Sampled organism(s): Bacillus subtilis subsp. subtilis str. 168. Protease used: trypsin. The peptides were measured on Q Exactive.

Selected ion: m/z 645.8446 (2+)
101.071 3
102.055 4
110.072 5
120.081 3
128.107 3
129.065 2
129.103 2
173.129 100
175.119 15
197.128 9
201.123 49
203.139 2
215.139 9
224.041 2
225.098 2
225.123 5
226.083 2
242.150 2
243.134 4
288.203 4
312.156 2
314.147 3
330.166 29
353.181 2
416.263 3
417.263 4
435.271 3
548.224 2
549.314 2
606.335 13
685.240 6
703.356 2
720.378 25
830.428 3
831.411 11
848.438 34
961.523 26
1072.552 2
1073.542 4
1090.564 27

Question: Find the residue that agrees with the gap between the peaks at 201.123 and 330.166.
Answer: Difference 129.043, in line with glutamate (E) (residue mass 129.043).

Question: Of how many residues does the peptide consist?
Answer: Length: 11 residues.

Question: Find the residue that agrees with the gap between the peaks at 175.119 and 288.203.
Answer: Delta = 113.084; match: leucine or isoleucine (L/I) (residue mass 113.084).

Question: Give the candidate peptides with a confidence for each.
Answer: SIEIQNGNFLR
Match probability: 0.99

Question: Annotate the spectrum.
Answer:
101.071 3 imm Q
102.055 4 imm E
110.072 5 ?
120.081 3 imm F
128.107 3 ?
129.065 2 ?
129.103 2 ?
173.129 100 a2
175.119 15 y1
197.128 9 ?
201.123 49 b2
203.139 2 ?
215.139 9 int IE-CO
224.041 2 ?
225.098 2 ?
225.123 5 int IE-H2O
226.083 2 ?
242.150 2 int IQ
243.134 4 int IE
288.203 4 y2
312.156 2 b3-H2O
314.147 3 ?
330.166 29 b3
353.181 2 ?
416.263 3 ?
417.263 4 y3-H2O
435.271 3 y3
548.224 2 ?
549.314 2 y4
606.335 13 y5
685.240 6 ?
703.356 2 y6-NH3
720.378 25 y6
830.428 3 ?
831.411 11 y7-NH3
848.438 34 y7
961.523 26 y8
1072.552 2 y9-H2O
1073.542 4 y9-NH3
1090.564 27 y9

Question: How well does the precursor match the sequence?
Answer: From the calculated m/z, 645.8437, an error of +1.4 ppm follows.

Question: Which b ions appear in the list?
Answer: b2 and b3.

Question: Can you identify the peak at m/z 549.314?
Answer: The peak at m/z 549.314 is assigned to y4, which represents the last 4 residues (NFLR), charge 1+.